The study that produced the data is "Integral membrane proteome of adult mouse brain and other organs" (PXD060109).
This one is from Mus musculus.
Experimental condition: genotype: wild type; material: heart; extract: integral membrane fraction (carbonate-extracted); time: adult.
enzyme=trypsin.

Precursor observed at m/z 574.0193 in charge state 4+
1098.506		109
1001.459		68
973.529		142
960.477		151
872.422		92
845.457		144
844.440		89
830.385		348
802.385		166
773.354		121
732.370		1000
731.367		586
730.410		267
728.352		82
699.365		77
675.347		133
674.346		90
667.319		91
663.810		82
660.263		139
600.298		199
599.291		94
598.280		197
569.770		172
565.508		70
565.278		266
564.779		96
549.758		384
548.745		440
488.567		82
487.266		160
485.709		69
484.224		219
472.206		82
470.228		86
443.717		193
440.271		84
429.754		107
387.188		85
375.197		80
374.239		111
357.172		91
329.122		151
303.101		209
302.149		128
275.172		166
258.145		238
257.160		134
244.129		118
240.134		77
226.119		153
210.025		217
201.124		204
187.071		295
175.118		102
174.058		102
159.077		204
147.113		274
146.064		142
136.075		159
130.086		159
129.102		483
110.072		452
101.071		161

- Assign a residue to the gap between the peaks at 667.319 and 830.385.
  The residue mass of tyrosine (Y) is 163.063, which matches the gap of 163.066.

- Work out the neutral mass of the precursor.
  The expression (m/z − 1.00728) × 4 evaluates to 2292.048 Da.

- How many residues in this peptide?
  18 residues.

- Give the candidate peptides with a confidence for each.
  RFFESYHEVPDGTQC(cam)HRK (confidence 99%)

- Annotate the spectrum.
  101.071,imm. Q
110.072,imm. H
129.102,y1-18
130.086,y1-17
136.075,imm. Y
147.113,y1
440.271,y3
443.717,y7^2
484.224,b7^2
488.567,y12^3
548.745,b8^2
549.758,y9^2
569.770,precursor-17^4
598.280,b9^2
599.291,y10^2
600.298,y4
663.810,y11^2
667.319,b5
728.352,y5
802.385,a6
830.385,b6
1001.459,y8
1098.506,y9
Probable co-eluting peptide: DADIGVAEAER, charge 2, m/z 573.28; its peaks: y1 175.118, b2 187.071, y3 375.197, b5 472.206, y6 674.346, y7 731.367